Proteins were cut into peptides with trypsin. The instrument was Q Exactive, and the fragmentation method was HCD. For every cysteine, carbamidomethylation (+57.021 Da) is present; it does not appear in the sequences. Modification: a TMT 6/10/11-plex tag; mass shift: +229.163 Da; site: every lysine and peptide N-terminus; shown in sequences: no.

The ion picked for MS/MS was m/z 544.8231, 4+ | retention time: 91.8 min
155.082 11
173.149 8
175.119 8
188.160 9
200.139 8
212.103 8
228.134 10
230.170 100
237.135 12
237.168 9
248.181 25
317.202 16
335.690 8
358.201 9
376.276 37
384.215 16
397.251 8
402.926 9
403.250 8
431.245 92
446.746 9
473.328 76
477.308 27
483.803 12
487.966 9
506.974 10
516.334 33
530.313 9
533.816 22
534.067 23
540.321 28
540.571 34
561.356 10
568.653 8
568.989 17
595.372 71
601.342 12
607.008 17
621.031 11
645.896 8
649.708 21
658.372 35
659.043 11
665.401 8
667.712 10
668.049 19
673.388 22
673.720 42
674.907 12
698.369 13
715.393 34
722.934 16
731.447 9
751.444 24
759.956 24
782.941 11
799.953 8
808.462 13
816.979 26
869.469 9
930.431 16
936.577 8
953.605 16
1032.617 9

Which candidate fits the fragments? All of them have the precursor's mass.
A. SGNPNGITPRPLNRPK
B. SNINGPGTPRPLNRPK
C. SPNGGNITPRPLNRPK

Answer: B (SNINGPGTPRPLNRPK). The b and y ion matches total 9 for A, 17 for B and 9 for C.

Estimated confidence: 99%
Fragment matches: {"int. GP": 155.082, "int. NI-28": 200.139, "int. GPG": 212.103, "int. NI": 228.134, "cleaved tag": 230.170, "y2^2+": 237.168, "b1": 317.202, "y1": 376.276, "y8^3+": 402.926, "a2": 403.250, "b2": 431.245, "y2": 473.328, "y6^2+": 477.308, "y11^3+": 487.966, "y12^3+": 506.974, "a3": 516.334, "p-18^4+": 540.321, "p-17^4+": 540.571, "b14^3+": 568.653, "y8-17^2+": 595.372, "y9-17^2+": 645.896, "b4": 658.372, "b5-17": 698.369, "b5": 715.393, "y11-17^2+": 722.934, "y11^2+": 731.447, "y12-17^2+": 751.444, "y12^2+": 759.956, "y13-17^2+": 808.462, "y13^2+": 816.979, "b7": 869.469, "y6-17": 936.577, "y6": 953.605}